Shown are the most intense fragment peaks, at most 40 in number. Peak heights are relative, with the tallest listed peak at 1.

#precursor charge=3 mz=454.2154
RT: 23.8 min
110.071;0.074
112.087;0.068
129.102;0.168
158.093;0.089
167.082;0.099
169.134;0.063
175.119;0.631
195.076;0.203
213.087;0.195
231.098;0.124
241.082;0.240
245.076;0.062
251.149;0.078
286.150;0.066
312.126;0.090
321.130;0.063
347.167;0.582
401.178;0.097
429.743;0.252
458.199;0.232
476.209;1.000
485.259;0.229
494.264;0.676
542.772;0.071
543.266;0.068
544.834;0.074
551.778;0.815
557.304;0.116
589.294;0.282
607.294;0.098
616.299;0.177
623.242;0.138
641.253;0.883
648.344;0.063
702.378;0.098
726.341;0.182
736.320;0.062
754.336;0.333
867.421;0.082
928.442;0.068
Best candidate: EEDERLLEGDR - very strong
Modifications: none | Calculated mass: 1359.6266 Da | Precursor neutral mass: 1359.624 Da
Fragment assignments:
175.12  y1
347.17  y3
476.21  y4
589.29  y5
702.38  y6
429.74  y7++
494.26  y8++
551.78  y9++
616.30  y10++
158.09  y1-NH3
458.20  y4-H2O
485.26  y8-H2O++
542.77  y9-H2O++
543.27  y9-NH3++
607.29  y10-H2O++
241.08  b2-H2O
641.25  b5-H2O
321.13  b5-H2O++
754.34  b6-H2O
867.42  b7-H2O
231.10  a2
245.08  ED internal
286.15  ER internal
401.18  DER internal
112.09  R-NH3 immonium

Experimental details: Sample details: run type: standard. For these spectra the fragmentation method was HCD. These are synthetic peptides, not a digest.